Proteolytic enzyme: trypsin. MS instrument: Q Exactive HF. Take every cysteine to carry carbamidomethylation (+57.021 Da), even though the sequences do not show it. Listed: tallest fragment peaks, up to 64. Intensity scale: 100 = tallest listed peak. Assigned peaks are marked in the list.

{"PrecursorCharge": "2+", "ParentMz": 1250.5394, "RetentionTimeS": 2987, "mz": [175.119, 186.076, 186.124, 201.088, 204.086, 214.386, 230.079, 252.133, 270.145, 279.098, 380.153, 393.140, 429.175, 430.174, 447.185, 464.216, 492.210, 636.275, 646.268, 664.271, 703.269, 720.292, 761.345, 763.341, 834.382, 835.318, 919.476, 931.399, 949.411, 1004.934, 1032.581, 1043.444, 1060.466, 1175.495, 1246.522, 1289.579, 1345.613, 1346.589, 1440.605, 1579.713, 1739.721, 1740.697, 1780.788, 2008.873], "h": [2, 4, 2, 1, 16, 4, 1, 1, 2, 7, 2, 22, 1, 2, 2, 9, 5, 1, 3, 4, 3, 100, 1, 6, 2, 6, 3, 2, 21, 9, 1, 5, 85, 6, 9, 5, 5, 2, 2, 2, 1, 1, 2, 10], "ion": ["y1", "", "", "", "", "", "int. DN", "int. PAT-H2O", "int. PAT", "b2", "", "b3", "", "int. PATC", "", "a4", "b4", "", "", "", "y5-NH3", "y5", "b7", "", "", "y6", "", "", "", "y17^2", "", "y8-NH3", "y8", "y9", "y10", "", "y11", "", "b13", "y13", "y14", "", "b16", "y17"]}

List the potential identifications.
YDNVPATCSFVADPKDPQCCR
Certainty: secure

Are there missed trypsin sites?
1 altogether: after K15.

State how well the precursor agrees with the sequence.
Since the calculated m/z is 1250.5381, the error works out to +1.0 ppm.

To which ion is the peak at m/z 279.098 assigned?
The signal at m/z 279.098 corresponds to b2, namely the first 2 residues (YD), charge 1+.

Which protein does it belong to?
Uncharacterized protein (DPMN_176532, A0A9D4E9N2), residues 1589 to 1609.